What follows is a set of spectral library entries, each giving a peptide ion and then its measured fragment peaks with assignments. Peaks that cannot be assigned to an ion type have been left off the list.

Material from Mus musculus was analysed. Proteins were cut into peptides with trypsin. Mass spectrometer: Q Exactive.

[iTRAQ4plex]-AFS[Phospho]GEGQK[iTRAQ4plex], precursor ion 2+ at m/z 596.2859
120.081	86	imm F
145.109	364	tag ion
188.149	265	a1
216.144	314	b1
291.214	465	y1
335.220	37	a2
363.215	46	b2
401.262	40	y2-H2O
402.247	29	y2-NH3
419.274	42	y2
432.238	159	b3-H3PO4
459.269	29	y3-NH3
476.294	450	y3
489.257	41	b4-H3PO4
547.297	999	prec-H3PO4^2+
587.323	35	y4-H2O
605.337	77	y4
618.300	130	b5-H3PO4
662.359	235	y5
731.379	362	y6-H3PO4
803.380	75	b7-H3PO4
878.446	380	y7-H3PO4
Probability correct: 99%

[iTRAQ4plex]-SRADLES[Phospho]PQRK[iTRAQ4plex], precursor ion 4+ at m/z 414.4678
102.055	120	imm E
112.087	95	imm R-NH3
145.109	174	tag ion
194.625	43	b2^2+
287.657	999	b4^2+
291.215	453	y1
328.204	54	y4-NH3^2+
336.718	460	y4^2+
344.199	115	b5^2+
371.228	121	y5-H3PO4^2+
389.974	276	prec-H3PO4^4+
390.226	197	prec-H3PO4^4+ isotope
408.720	148	b6^2+
435.749	206	y6-H3PO4^2+
443.231	229	b7-H3PO4^2+
492.291	43	y7-H3PO4^2+
492.790	45	y7-H3PO4^2+ isotope
557.281	144	b4-NH3
558.348	42	y3-NH3
574.305	52	b4
Probability correct: 99%

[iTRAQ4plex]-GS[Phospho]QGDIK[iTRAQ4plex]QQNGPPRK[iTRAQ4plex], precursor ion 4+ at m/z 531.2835
101.071	96	imm Q
112.087	249	imm R-NH3
145.109	154	tag ion
155.082	51	internal GP
174.134	88	a1
202.130	80	b1
269.125	50	internal NGP
271.152	125	b2-H3PO4
291.215	201	y1
312.701	89	y4-NH3^2+
321.215	76	y4^2+
349.726	80	y5^2+
399.213	96	b3-H3PO4
447.605	184	y9^3+
456.233	60	b4-H3PO4
470.775	80	y7^2+
485.300	999	y10^3+
506.791	345	prec-H3PO4^4+
507.040	328	prec-H3PO4^4+ isotope
526.294	79	y8-NH3^2+
527.343	182	y3-NH3
534.808	86	y8^2+
542.802	50	b8-H3PO4^2+
571.261	407	b5-H3PO4
624.395	61	y4-NH3
669.237	57	b5
670.904	55	y9^2+
698.444	82	y5
812.486	80	y6
Probability correct: 99%

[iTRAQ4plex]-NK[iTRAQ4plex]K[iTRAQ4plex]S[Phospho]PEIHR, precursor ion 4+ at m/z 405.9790
102.055	56	imm E
110.072	999	imm H
112.087	77	imm R-NH3
145.109	116	tag ion
156.593	54	y2^2+
157.109	55	y1-H2O
158.092	130	y1-NH3
175.119	800	y1
199.108	113	internal PE-CO
227.103	115	internal PE
251.150	68	internal IH
266.179	59	b2^2+
268.520	178	b3^3+
295.152	94	y2-NH3
312.178	231	y2
381.485	542	prec-H3PO4^4+
381.736	311	prec-H3PO4^4+ isotope
408.235	53	y3-NH3
425.262	324	y3
436.787	269	b4-H3PO4^2+
496.792	53	y7-H3PO4^2+
536.294	74	y4-H2O
549.835	218	b6-H3PO4^2+
554.304	154	y4
634.334	53	y5-NH3
651.357	412	y5
720.379	59	y6-H3PO4
Probability correct: 99%

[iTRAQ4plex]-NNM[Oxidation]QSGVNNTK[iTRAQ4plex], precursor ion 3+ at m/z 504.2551
101.071	113	imm Q
145.109	553	tag ion
291.215	999	y1
373.197	414	b2
374.254	126	y2-H2O
392.263	380	y2
456.233	283	b3-CH4SO
506.306	343	y3
584.292	112	b4-CH4SO
603.322	351	y4-NH3
620.350	331	y4
648.290	112	b4
719.414	152	y5
792.344	311	b6
Probability correct: 99%

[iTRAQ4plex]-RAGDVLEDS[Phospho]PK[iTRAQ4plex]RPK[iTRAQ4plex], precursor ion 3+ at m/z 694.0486
145.109	76	tag ion
272.652	111	b4^2+
291.217	41	y1
322.186	32	b5^2+
388.268	194	y2
448.799	120	y5-NH3^2+
457.313	599	y5^2+
491.824	285	y6-H3PO4^2+
527.271	100	b4-NH3
544.296	301	b4
549.337	146	y7-H3PO4^2+
613.858	39	y8-H3PO4^2+
626.337	31	b5-NH3
643.365	61	b5
661.389	999	prec-H3PO4^3+
670.401	32	y9-H3PO4^2+
719.939	97	y10-H3PO4^2+
739.419	31	b6-NH3
756.448	40	b6
857.495	41	a7
885.491	95	b7
982.505	40	b8-H2O
1000.517	227	b8
1069.540	122	b9-H3PO4
Probability correct: 99%